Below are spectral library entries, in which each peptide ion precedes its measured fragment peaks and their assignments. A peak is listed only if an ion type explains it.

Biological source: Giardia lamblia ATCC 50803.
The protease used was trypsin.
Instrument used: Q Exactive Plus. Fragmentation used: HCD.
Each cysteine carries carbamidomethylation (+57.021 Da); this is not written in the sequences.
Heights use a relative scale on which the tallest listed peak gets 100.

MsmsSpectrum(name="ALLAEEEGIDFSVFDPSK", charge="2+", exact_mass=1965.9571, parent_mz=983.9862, productMz=np.array([147.113,157.134,185.129,201.087,234.145,241.081,259.092,298.212,313.187,314.169,330.129,331.197,369.251,443.213,446.223,459.171,470.297,498.292,593.294,692.365,779.392,813.394,926.458,1041.487,1154.570,1211.590,1340.636,1451.668,1469.681,1598.713,1669.767]), ab=np.array([19,40,88,19,6,7,7,68,6,18,7,100,14,8,32,5,7,5,37,13,24,7,34,56,8,69,39,6,37,29,32]), ann=["y1","a2","b2","internal AE","y2","internal EE-H2O","internal EE","b3","y3-H2O","y3-NH3","internal AEE","y3","b4","internal LAEE","y4","internal AEEE","a5","b5","y5","y6","y7","b8","y8","y9","y10","y11","y12","y13-H2O","y13","y14","y15"])
How sure: firm